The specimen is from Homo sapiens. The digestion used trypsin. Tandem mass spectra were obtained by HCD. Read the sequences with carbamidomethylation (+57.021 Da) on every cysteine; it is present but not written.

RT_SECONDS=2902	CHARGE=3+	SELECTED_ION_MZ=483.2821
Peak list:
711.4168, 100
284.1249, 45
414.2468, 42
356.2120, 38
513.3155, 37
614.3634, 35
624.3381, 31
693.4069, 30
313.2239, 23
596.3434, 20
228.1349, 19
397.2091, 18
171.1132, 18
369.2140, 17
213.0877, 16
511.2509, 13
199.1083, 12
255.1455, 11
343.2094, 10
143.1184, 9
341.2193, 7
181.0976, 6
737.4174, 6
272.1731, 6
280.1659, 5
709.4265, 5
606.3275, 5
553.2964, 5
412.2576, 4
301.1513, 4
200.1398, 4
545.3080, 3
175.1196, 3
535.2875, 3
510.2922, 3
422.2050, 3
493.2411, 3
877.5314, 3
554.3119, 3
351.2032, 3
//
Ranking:
  LGGIPDALPTVAAPR 0.99
Chemical formula: C65H110N18O19; From protein: Programmed cell death protein 2-like (PDCD2L, Q9BRP1); Precursor neutral mass: 1446.824 Da
Peak labels: 711.4168: y7; 284.1249: internal PDA; 414.2468: y4; 356.2120: y7++; 513.3155: y5; 614.3634: y6; 624.3381: b7; 693.4069: y7-H2O; 313.2239: a4; 596.3434: a7; 228.1349: b3; 397.2091: internal IPDA; 171.1132: b2; 369.2140: internal PTVA; 213.0877: internal PD; 199.1083: internal PT; 255.1455: y2-NH3; 343.2094: y3; 143.1184: a2; 341.2193: b4; 181.0976: internal PT-H2O; 737.4174: b8; 272.1731: y2; 709.4265: a8; 606.3275: b7-H2O; 553.2964: b6; 200.1398: a3; 545.3080: y11-H2O++; 175.1196: y1; 535.2875: b6-H2O; 877.5314: y9-H2O; 554.3119: y11++